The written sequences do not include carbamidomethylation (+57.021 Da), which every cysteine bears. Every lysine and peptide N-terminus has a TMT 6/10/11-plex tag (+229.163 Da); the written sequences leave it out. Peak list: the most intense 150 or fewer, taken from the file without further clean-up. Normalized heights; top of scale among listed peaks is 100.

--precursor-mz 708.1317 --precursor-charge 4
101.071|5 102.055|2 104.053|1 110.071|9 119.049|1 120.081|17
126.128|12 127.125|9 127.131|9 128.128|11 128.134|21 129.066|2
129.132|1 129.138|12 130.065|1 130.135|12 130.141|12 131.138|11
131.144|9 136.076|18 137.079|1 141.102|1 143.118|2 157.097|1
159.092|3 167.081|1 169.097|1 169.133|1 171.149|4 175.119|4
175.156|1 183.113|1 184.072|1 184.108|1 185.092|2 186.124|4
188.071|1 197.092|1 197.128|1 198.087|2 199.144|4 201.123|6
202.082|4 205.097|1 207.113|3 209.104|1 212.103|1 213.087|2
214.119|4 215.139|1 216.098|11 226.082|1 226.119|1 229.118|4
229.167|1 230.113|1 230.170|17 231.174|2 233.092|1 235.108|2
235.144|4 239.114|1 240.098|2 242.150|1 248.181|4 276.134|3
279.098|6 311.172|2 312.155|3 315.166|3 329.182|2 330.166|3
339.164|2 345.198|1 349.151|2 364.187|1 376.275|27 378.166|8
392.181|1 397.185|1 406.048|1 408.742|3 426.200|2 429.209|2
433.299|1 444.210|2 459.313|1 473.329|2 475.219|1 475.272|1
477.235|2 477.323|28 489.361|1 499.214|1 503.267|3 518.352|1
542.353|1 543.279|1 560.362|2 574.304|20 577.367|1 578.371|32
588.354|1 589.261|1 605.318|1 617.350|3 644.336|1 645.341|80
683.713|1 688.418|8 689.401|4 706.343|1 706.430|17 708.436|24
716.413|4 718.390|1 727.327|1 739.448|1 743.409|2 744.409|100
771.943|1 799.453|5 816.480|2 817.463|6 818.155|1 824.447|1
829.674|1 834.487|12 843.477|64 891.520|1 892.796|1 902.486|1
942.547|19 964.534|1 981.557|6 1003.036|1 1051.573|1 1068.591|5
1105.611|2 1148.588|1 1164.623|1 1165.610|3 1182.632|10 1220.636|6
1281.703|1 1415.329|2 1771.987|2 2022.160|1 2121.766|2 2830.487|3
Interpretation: DSAAAVVVYDITNVNSFQQTTK
Conf.: almost certain, 99%
Chemical formula: C119[13C]8H203N29[15N]2O41
Calculated mass: 2828.4962 Da
Precursor error: +0.5 ppm
Intensity explained: 85%
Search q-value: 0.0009
Residues the ladder does not order: S2-A3, I11-N13
Peak annotations: 744.409 (b6) | 645.341 (b5) | 843.477 (b7) | 578.371 (y3) | 477.323 (y2) | 376.275 (y1) | 128.134 (tag reporter) | 574.304 (b4) | 942.547 (b8) | 136.076 (imm Y) | 120.081 (imm F) | 230.170 (whole tag) | 706.430 (y4) | 834.487 (y5) | 130.141 (tag reporter) | 129.138 (tag reporter) | 126.128 (tag reporter) | 130.135 (tag reporter) | 128.128 (tag reporter) | 216.098 (internal-TN) | 131.138 (tag reporter) | 1182.632 (y8) | 127.125 (tag reporter) | 127.131 (tag reporter) | 131.144 (tag reporter) | 688.418 (y4-H2O) | 378.166 (internal-VYD) | 817.463 (y5-NH3) | 1220.636 (b10) | 201.123 (internal-DI-CO) | 981.557 (y6) | 279.098 (internal-YD) | 1068.591 (y7) | 101.071 (imm Q) | 214.119 (internal-NV) | 689.401 (y4-NH3) | 186.124 (internal-NV-CO) | 229.118 (internal-DI) | 202.082 (internal-NS) | 171.149 (internal-VV-CO) | 716.413 (a6) | 199.144 (internal-VV) | 503.267 (b3) | 315.166 (internal-TNV) | 1165.610 (y8-NH3) | 408.742 (y5-H2O++) | 617.350 (a5) | 312.155 (internal-DIT-H2O) | 276.134 (internal-FQ) | 207.113 (internal-SF-CO) | 330.166 (internal-DIT) | 816.480 (y5-H2O) | 444.210 (internal-DITN) | 477.235 (internal-VVYD) | 349.151 (internal-NSF) | 231.174 (whole tag iso1) | 560.362 (y3-H2O) | 311.172 (internal-ITN-H2O) | 429.209 (internal-TNVN) | 235.108 (internal-SF) | 198.087 (internal-TN-H2O) | 329.182 (internal-ITN) | 1105.611 (b9) | 475.272 (a3) | 137.079 (imm Y iso1) | 459.313 (y2-H2O) | 345.198 (b1) | 1281.703 (y9) | 212.103 (internal-QT-H2O) | 215.139 (internal-IT) | 184.072 (internal-NS-H2O) | 1164.623 (y8-H2O) | 197.128 (internal-IT-H2O) | 129.132 (tag reporter) | 392.181 (internal-YDI) | 230.113 (internal-QT) | 964.534 (y6-NH3) | 242.150 (internal-AAV)

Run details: The specimen is from Homo sapiens. The sample: material: esophageal biopsy; multiplexed: Barrett's esophagus, paired adjacent normal and non-Barrett's control biopsies. Proteolysis was carried out with trypsin. MS used: Q Exactive HF-X. Where isotope peaks gave a fragment's charge, it was converted to its singly charged m/z.